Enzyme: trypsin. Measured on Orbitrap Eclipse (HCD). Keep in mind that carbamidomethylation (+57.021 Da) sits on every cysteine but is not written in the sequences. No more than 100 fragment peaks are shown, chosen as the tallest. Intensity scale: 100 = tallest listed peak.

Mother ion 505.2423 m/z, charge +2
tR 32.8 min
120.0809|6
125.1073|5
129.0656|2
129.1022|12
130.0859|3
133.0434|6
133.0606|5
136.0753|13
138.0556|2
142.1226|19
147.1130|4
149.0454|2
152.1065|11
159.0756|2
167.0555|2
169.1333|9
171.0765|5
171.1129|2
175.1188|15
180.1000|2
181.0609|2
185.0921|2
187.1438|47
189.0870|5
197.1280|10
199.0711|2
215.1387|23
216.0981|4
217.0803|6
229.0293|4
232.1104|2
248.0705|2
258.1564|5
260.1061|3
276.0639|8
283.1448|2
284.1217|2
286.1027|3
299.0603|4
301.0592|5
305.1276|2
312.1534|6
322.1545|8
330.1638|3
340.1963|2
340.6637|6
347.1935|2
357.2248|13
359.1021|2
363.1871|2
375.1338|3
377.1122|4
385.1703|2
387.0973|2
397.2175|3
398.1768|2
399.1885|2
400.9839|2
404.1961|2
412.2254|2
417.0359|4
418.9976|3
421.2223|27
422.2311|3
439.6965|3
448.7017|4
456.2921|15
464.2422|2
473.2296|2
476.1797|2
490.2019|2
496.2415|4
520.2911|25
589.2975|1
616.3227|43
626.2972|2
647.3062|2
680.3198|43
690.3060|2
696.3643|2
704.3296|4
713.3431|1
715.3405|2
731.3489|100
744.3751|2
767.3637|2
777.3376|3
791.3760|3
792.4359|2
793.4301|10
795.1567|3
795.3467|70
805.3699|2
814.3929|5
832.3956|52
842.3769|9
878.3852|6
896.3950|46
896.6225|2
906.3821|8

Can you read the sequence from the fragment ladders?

The precursor, m/z 505.2423 with charge state 2+, has neutral mass 1008.470 Da.

Stepping through the y ions from the C-terminus, beginning from water plus a proton (19.018):
y1 175.1188: +156.1010 = R
y2 322.1545: +147.0357 = M(+15.99)
y3 421.2223: +99.0678 = V
y4 520.2911: +99.0688 = V
y5 680.3198: +160.0287 = C(+57.02)
y6 795.3467: +115.0269 = D
y7 896.3950: +101.0483 = T
Gap between the last y ion and the whole peptide (MH+): 113.08 = L/I

b series (read from the N-terminus; start 1.007, a proton):
b2 215.1387: +214.1314 = a mass that would fit L/I + T
b3 330.1638: +115.0251 = D

Assigned peptide LTDCVVM[Oxidation]R, theoretical mass 1008.473 Da. Telling L from I takes more than these masses.

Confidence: confident
What each peak is: imm. C(cam) at 133.0434 | y1 at 175.1188 | a2 at 187.1438 | int(TD-CO) at 189.0870 | b2-H2O at 197.1280 | int(TD-H2O) at 199.0711 | b2 at 215.1387 | int(TD) at 217.0803 | int(CV-CO) at 232.1104 | int(DC-CO) at 248.0705 | y2-CH4SO at 258.1564 | int(CV) at 260.1061 | int(DC) at 276.0639 | y2-NH3 at 305.1276 | b3-H2O at 312.1534 | y2 at 322.1545 | b3 at 330.1638 | y5^2+ at 340.6637 | y3-CH4SO at 357.2248 | int(TDC-H2O) at 359.1021 | int(DCV) at 375.1338 | int(TDC) at 377.1122 | y6^2+ at 398.1768 | y3-NH3 at 404.1961 | y3 at 421.2223 | y7-H2O^2+ at 439.6965 | y7^2+ at 448.7017 | y4-CH4SO at 456.2921 | int(TDCV) at 476.1797 | prec-H2O^2+ at 496.2415 | y4 at 520.2911 | y5-CH4SO at 616.3227 | y5 at 680.3198 | y6-CH4SO at 731.3489 | y6-H2O at 777.3376 | y6 at 795.3467 | y7-CH4SO at 832.3956 | y7-H2O at 878.3852 | y7 at 896.3950